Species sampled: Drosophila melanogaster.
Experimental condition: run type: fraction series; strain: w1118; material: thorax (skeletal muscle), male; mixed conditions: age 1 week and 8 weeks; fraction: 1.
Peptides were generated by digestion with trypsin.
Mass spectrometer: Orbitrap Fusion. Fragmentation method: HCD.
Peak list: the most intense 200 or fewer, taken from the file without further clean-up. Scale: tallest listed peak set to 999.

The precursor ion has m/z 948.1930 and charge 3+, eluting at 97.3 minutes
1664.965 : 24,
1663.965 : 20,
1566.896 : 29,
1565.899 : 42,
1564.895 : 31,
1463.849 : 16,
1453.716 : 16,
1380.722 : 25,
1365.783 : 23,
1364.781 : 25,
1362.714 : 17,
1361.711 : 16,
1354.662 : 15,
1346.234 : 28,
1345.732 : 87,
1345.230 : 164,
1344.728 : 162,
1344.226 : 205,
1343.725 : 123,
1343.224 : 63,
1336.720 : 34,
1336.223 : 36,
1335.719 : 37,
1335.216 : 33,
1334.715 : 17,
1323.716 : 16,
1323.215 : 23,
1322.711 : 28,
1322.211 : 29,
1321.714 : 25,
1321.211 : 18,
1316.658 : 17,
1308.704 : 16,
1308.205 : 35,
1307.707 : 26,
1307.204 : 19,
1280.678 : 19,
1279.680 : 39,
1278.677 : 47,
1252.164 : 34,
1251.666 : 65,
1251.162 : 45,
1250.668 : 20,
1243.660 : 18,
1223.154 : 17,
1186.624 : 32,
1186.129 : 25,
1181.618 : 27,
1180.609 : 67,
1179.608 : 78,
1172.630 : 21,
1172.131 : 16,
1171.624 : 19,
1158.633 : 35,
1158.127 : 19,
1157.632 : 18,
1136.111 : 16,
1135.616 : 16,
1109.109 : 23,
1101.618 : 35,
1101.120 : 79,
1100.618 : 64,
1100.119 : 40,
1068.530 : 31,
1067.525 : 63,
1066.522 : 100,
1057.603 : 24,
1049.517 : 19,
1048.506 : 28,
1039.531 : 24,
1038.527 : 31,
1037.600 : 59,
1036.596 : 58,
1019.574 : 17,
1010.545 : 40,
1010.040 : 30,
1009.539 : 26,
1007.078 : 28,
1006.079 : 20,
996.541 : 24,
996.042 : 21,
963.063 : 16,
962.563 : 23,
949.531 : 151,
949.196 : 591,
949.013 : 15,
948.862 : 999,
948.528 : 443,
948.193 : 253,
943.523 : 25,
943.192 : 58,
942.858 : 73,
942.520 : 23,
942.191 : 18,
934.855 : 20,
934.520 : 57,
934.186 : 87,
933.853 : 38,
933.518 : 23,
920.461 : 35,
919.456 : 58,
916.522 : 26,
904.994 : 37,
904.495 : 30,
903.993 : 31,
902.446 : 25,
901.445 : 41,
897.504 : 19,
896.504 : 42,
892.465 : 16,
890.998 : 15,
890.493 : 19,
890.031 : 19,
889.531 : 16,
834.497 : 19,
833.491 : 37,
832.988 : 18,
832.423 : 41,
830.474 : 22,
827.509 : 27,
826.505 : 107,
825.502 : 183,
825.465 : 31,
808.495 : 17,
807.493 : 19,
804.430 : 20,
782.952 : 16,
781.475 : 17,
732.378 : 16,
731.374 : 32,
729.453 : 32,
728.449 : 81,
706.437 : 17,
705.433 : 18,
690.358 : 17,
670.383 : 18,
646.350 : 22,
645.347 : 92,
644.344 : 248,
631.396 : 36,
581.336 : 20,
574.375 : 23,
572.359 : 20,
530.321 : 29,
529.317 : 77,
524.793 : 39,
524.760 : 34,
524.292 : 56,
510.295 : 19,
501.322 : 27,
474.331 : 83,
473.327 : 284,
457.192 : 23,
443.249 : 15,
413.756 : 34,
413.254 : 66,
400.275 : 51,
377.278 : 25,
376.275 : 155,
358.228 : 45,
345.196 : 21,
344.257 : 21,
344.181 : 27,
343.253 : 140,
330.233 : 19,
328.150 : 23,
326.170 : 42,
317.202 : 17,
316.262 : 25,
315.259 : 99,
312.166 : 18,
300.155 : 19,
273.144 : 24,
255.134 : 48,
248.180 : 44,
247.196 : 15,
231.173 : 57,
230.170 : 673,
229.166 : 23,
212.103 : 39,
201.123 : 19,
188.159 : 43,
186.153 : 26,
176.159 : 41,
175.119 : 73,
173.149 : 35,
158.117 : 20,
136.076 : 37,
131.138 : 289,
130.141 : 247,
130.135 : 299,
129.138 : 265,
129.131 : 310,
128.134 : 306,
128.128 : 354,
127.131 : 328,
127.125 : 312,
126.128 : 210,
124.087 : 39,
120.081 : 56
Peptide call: (tmt)-LGEDSTSFLVTVTARPNPPGTPK(tmt)
How sure: almost certain, 99%
Formula: C121[13C]8H210N30[15N]2O39
Calculated mass: 2841.5642 Da
Error: -2.5 ppm
Intensity explained: 75%
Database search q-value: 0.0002
Source protein: Myomesin and myosin binding protein (MnM, Q9VZT8)
Position in protein: 312-334
Observed mass: 2841.557 Da
Order not shown by the fragments: T13-R15, P16-N17
What each peak is: y1 = 376.275, y2 = 473.327, y3 = 574.375, y4 = 631.396, y5 = 728.449, y6 = 825.502, y6++ = 413.254, y8 = 1036.596, y11 = 1364.781, y12 = 1463.849, y13 = 1564.895, y13++ = 782.952, y14 = 1663.965, y16++ = 962.563, y17++ = 1006.079, y19++ = 1100.119, y20++ = 1157.632, y22++ = 1250.668, b1 = 343.253, b2 = 400.275, b3 = 529.317, b4 = 644.344, b5 = 731.374, b6 = 832.423, b7 = 919.456, b8 = 1066.522, b9 = 1179.608, b10 = 1278.677, b15++ = 903.993, b17++ = 1009.539, y6-H2O = 807.493, y8-NH3 = 1019.574, b7-H2O = 901.445, b8-H2O = 1048.506, b11-H2O = 1361.711, a1 = 315.259, a3 = 501.322, a6 = 804.430, a8 = 1038.527, precursor-H2O+++ = 942.191, precursor+++ = 948.193, int. VT = 201.123, int. PN = 212.103, F immonium = 120.081, tag ion = 230.170, reporter ion = 126.128, reporter ion = 127.125, reporter ion = 127.131, reporter ion = 128.128, reporter ion = 128.134, reporter ion = 129.131, reporter ion = 129.138, reporter ion = 130.135, reporter ion = 130.141, reporter ion = 131.138, tag ion 13C = 231.173, a1 13C = 316.262, b1 13C = 344.257, y1 13C = 377.278, y6++ 13C = 413.756, y2 13C = 474.331, b3 13C = 530.321, b4 13C = 645.347, b4 13C2 = 646.350, y5 13C = 729.453, b5 13C = 732.378, y6-H2O 13C = 808.495, y6 13C = 826.505, y6 13C2 = 827.509, b7-H2O 13C = 902.446, b15++ 13C = 904.495, b15++ 13C2 = 904.994, b7 13C = 920.461, precursor-H2O+++ 13C = 942.520, precursor-H2O+++ 13C2 = 942.858, precursor-H2O+++ 13C3 = 943.192, precursor+++ 13C = 948.528, precursor+++ 13C2 = 948.862, precursor+++ 13C3 = 949.196, y16++ 13C = 963.063, b17++ 13C = 1010.040, b17++ 13C2 = 1010.545, y8 13C = 1037.600, a8 13C = 1039.531, b8-H2O 13C = 1049.517, b8 13C = 1067.525, b8 13C2 = 1068.530, y19++ 13C = 1100.618, y19++ 13C2 = 1101.120, y19++ 13C3 = 1101.618, y20++ 13C = 1158.127, y20++ 13C2 = 1158.633, b9 13C = 1180.609, b9 13C2 = 1181.618, y22++ 13C = 1251.162, y22++ 13C2 = 1251.666, y22++ 13C3 = 1252.164, b10 13C = 1279.680, b10 13C2 = 1280.678, b11-H2O 13C = 1362.714, y11 13C = 1365.783, y13 13C = 1565.899, y13 13C2 = 1566.896, y14 13C = 1664.965